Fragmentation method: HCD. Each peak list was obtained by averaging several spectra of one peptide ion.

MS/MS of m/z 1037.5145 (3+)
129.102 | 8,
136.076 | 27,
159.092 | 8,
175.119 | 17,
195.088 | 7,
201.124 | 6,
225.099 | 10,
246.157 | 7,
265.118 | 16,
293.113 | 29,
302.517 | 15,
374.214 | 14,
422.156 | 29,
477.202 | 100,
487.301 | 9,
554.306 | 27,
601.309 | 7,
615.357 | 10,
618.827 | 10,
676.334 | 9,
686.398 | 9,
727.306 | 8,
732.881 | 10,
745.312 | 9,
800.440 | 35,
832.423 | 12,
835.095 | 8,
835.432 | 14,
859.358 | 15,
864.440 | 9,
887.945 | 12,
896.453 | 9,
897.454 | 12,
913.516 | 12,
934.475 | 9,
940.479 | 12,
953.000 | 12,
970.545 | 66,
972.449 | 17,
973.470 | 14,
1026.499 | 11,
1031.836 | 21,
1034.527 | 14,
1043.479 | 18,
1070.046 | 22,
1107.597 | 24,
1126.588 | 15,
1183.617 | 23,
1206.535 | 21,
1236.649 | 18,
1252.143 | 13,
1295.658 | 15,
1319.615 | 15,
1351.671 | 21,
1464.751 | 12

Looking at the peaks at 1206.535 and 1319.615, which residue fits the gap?
Delta = 113.080; match: leucine or isoleucine (L/I) (residue mass 113.084).

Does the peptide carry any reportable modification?
No, nothing to report.

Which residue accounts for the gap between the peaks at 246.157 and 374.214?
Observed 128.057, residue mass 128.059, matched to glutamine (Q).

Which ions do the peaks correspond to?
175.119 [y1], 246.157 [y2], 374.214 [y3], 487.301 [y4], 615.357 [y5], 686.398 [y6], 800.440 [y7], 913.516 [y8], 970.545 [y9], 1107.597 [y10], 554.306 [y10++], 1236.649 [y11], 618.827 [y11++], 1351.671 [y12], 676.334 [y12++], 1464.751 [y13], 732.881 [y13++], 832.423 [y15++], 896.453 [y16++], 953.000 [y17++], 1034.527 [y18++], 1070.046 [y19++], 1126.588 [y20++], 1183.617 [y21++], 1252.143 [y22++], 1295.658 [y23++], 293.113 [b2], 422.156 [b3], 745.312 [b6], 859.358 [b7], 972.449 [b8], 1043.479 [b9], 1206.535 [b10], 1319.615 [b11], 887.945 [y16-NH3++], 727.306 [b6-H2O], 265.118 [a2], 1031.836 [precursor-NH3+++], 195.088 [internal HG], 225.099 [internal SH], 136.076 [immonium Y]

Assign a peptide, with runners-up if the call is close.
YEEVSHNLAYIQAQLDEHGINAQIQAR
Match confidence: 0.99

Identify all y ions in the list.
y1, y2, y3, y4, y5, y6, y7, y8, y9, y10, y11, y12, y13, y15, y16, y17, y18, y19, y20, y21, y22 and y23.

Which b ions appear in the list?
b2, b3, b6, b7, b8, b9, b10 and b11.

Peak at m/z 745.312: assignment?
The peak at m/z 745.312 is the ion b6, which here means the first 6 residues (YEEVSH), charge 1+.